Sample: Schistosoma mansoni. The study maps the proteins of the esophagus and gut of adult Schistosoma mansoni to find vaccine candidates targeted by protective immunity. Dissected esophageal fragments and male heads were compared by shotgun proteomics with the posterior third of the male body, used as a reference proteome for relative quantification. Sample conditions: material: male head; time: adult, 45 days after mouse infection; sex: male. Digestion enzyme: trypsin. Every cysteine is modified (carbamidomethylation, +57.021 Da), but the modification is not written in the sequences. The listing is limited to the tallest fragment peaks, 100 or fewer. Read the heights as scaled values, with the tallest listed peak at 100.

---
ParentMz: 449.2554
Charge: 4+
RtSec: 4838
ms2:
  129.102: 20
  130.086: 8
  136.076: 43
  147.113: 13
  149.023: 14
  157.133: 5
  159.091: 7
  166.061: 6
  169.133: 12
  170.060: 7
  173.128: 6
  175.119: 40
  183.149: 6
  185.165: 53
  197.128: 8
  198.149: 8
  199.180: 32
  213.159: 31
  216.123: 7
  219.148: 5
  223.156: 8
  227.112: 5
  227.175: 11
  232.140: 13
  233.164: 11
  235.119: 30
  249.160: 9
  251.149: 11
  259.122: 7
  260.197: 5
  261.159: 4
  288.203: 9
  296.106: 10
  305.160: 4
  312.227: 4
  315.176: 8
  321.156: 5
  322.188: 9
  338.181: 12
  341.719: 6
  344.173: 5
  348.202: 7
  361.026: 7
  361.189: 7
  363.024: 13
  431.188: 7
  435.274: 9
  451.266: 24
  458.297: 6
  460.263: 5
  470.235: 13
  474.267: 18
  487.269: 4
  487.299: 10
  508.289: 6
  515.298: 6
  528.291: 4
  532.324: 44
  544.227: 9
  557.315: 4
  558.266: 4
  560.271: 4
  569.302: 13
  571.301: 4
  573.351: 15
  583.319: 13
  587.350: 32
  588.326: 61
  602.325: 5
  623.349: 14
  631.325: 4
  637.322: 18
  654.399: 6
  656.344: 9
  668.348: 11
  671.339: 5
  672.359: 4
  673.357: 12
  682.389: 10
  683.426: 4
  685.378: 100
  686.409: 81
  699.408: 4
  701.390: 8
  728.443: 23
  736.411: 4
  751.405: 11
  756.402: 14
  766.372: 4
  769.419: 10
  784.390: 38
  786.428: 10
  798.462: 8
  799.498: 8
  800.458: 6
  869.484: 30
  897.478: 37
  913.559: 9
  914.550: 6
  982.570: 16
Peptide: VLSRPEVSQLPHIYR
Est. probability: 98%
Monoisotopic mass: 1792.9948 Da
Mass error: -1.3 ppm
Matched intensity: 30%
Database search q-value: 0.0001
Source protein: Prohibitin (G4VS58)
Position in protein: 99-113
Stretches of unproven order: V1-L2, S3-E6, V7-Q9
Peak annotations: 136.076: Imm-Y, 175.119: y1, 185.165: a2, 213.159: b2, 321.156: y2-NH3, 338.181: y2, 348.202: LPH internal, 451.266: y3, 470.235: SRPE internal, 571.301: y4-NH3, 588.326: y4, 668.348: y5-NH3, 682.389: b6, 685.378: y5, 798.462: y6